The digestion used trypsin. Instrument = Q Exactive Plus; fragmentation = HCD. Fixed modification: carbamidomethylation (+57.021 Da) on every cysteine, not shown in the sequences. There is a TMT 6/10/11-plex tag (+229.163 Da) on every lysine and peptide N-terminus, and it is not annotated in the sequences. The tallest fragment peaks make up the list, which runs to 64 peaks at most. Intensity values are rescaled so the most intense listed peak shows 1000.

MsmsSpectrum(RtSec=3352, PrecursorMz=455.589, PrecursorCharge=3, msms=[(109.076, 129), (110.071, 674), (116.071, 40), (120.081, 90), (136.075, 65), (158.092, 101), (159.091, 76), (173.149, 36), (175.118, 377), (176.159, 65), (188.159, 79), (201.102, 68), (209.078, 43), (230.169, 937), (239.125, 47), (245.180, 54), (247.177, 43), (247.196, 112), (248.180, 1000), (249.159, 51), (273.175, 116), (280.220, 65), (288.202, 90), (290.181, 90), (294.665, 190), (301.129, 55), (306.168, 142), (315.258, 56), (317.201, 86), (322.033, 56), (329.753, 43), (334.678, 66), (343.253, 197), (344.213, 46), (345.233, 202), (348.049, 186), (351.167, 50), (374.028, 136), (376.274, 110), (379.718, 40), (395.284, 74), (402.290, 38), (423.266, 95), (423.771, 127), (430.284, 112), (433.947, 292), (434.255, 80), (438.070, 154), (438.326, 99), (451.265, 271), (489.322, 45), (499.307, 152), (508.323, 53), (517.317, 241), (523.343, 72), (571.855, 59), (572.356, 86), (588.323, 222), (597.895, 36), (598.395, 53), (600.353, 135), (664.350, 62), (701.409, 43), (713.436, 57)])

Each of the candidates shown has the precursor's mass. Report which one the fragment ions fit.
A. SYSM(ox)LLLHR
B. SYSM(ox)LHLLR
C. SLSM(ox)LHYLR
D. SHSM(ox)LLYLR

Selected: C, SLSM(ox)LHYLR. Totals of matched b and y ions: 2 for A, 3 for B, 10 for C and 4 for D.

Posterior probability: 0.99
Annotated peaks: 175.118 y1+; 288.202 y2+; 451.265 y3+; 588.323 y4+; 294.665 y4++; 701.409 y5+; 317.201 b1+; 430.284 b2+; 517.317 b3+; 664.350 b4+; 158.092 y1-NH3+; 499.307 b3-H2O+; 600.353 b4-CH4SO+; 713.436 b5-CH4SO+; 402.290 a2+; 489.322 a3+; 434.255 p-CH4SO+++; 110.071 Imm-H; 136.075 Imm-Y; 230.169 whole tag